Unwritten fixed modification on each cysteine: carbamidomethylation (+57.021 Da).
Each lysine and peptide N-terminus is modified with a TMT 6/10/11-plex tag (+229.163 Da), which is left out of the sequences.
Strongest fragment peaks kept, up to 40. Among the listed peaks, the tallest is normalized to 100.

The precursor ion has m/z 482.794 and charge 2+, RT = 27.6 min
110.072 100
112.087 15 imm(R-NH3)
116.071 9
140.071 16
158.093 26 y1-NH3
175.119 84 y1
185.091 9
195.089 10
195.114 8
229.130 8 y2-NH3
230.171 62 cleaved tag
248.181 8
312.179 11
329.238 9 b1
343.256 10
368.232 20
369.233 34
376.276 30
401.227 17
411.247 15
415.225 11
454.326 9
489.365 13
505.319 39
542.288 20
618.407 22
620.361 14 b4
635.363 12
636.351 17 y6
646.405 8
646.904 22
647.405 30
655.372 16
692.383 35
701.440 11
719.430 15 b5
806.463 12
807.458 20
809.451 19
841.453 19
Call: VFSGVAR (confidence 0.95)
Formula: C41[13C]4H74N11[15N]O11; Monoisotopic mass: 963.5705 Da; Intensity explained: 29%; Bonds covered: 4 of 6; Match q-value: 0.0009; Source protein: Elongation factor-like GTPase 1 (Efl1, A6JCK4); Species: Rattus norvegicus

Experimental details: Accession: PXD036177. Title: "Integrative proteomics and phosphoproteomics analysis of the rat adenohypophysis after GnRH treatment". organism=Rattus norvegicus. Digestion of the proteins employed trypsin. Spectra from Q Exactive HF, fragmentation method HCD.